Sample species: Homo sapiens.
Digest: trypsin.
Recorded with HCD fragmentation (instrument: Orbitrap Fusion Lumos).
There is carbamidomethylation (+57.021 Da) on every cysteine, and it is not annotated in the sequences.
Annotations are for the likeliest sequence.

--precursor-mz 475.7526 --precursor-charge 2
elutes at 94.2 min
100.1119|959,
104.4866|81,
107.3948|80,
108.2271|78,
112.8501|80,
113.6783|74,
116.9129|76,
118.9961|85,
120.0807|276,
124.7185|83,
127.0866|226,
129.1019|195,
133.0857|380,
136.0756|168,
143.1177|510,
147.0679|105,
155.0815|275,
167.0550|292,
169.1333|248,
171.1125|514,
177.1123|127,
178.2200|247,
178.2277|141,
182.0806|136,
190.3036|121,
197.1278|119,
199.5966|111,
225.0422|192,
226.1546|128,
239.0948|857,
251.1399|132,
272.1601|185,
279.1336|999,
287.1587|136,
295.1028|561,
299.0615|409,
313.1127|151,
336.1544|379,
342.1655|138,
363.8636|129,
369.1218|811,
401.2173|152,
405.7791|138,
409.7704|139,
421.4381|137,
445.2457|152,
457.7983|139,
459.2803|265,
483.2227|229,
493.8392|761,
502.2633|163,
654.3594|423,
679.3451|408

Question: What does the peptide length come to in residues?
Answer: Residues: 9.

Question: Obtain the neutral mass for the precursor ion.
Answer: The neutral mass is 949.491 Da, from (m/z − 1.00728) × 2.

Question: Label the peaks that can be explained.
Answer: 182.08 y1+ +Y | 279.13 y2+ +P | 336.15 y3+ +G | 483.22 y4+ +F | 679.35 y6+ +PV | 171.11 b2+ +GL | 272.16 b3+ +T | 654.36 b7-H2O+ | 143.12 a2+ | 401.22 int PVFG | 445.25 int TPVF | 120.08 imm(F) | 136.08 imm(Y)

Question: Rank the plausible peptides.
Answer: GLTPVFGPY
Confidence: 99%

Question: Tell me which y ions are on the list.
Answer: y1, y2, y3, y4 and y6.

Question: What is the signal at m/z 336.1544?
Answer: The signal at m/z 336.1544 corresponds to y3+, namely the last 3 residues (GPY), charge 1+.

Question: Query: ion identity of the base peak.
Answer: At m/z 279.1336: y2+, corresponding to the last 2 residues (PY), charge 1+.

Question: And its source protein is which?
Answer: Mesoderm-specific transcript homolog protein (MEST, Q5EB52), residues 216 to 224.